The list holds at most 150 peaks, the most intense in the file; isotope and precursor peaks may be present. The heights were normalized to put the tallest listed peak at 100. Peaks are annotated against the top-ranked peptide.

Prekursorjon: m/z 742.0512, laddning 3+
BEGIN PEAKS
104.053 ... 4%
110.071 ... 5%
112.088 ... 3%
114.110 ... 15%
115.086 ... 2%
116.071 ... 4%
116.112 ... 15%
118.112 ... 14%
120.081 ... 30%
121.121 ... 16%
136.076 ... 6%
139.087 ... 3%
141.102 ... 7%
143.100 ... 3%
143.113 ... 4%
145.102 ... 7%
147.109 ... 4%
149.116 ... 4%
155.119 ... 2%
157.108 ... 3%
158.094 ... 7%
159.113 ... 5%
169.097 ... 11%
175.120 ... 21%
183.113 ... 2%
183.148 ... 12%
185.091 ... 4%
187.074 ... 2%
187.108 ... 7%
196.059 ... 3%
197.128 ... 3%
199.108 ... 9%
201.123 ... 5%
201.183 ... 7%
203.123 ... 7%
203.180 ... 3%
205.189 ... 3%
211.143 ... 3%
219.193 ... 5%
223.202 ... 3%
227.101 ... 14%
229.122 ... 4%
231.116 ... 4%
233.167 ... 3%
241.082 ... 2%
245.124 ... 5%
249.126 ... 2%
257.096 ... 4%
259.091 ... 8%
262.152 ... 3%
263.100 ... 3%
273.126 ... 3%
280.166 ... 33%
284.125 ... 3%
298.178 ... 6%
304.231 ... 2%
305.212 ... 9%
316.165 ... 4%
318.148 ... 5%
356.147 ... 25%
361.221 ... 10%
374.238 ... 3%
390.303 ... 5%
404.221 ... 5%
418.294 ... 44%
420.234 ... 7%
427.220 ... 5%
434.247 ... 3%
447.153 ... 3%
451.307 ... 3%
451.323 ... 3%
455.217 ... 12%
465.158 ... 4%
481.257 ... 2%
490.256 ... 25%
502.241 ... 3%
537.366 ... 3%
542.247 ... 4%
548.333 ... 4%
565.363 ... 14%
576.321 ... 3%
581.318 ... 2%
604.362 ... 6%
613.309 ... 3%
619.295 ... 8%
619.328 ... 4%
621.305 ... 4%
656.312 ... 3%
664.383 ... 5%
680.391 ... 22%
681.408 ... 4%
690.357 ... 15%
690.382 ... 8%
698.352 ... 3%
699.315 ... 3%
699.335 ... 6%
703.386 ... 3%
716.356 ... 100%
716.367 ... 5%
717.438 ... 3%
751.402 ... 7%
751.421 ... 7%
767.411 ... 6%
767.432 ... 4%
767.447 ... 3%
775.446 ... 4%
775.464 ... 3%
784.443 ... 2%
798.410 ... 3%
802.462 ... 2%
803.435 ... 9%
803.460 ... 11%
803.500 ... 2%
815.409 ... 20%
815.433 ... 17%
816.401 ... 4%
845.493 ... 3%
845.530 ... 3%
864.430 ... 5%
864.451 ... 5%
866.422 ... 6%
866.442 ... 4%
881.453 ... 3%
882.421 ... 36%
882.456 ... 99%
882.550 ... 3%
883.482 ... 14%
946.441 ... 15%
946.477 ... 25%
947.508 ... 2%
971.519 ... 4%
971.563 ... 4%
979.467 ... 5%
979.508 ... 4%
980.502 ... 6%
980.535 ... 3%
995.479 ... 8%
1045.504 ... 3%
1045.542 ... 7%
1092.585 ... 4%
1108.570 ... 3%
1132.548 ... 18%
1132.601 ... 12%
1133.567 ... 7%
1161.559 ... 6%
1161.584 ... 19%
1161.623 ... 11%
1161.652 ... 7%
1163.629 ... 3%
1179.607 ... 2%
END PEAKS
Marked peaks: 104.05: immonium M, 112.09: immonium R-NH3, 114.11: reporter, 116.11: reporter, 118.11: reporter, 121.12: reporter, 157.11: y1-H2O, 158.09: y1-NH3, 159.11: internal-SV-CO, 169.10: internal-SV-H2O, 175.12: y1, 183.11: internal-IS-H2O, 187.11: internal-SV, 197.13: internal-VP, 201.12: internal-IS, 203.12: internal-VM-CO, 231.12: internal-VM, 241.08: internal-EE-H2O, 245.12: y2-NH3, 259.09: internal-EE, 262.15: y2, 280.17: internal-PIS-H2O, 298.18: internal-PIS, 305.21: tag ion, 318.15: internal-SVM, 356.15: internal-PEE, 361.22: y3, 390.30: a1, 418.29: b1, 455.22: internal-VPEE, 490.26: y4, 537.37: a2, 542.25: internal-PEEVS, 565.36: b2, 619.30: y5, 680.39: b3, 698.35: y6-H2O, 699.34: y6-NH3, 716.36: y6, 767.43: b4, 798.41: y7-NH3, 815.43: y7, 864.43: b5-H2O, 882.46: b5, 946.48: y8, 979.51: b6, 1045.54: y9, 1092.59: b7, 1132.55: y10, 1161.62: b8-H2O, 1179.61: b8
Ranked matches:
1. (+304.21)-LFDSDPISVMVPEEVSR, secure
Modified residues: an iTRAQ 8-plex tag on the N-terminus | Elemental formula: C91[13C]7H158N23[15N]O32S | Monoisotopic mass: 2223.1400 Da | Mass error: -3.7 ppm | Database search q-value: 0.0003 | Source protein: Clusterin (CLU, A0ABI7ZKA1) | Position in protein: 418-434 | Organism: Felis catus | Measured neutral mass: 2223.132 Da | Order not shown by the fragments: none

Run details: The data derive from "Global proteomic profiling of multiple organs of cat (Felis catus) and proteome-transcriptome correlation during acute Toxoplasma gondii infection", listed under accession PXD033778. This sample is of Felis catus origin. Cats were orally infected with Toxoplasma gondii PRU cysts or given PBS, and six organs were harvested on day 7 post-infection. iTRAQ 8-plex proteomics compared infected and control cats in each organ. The sample: time: 7 days post-infection. The protein sample was treated with trypsin for digestion. The mass spectrometer used for acquisition was TripleTOF 5600.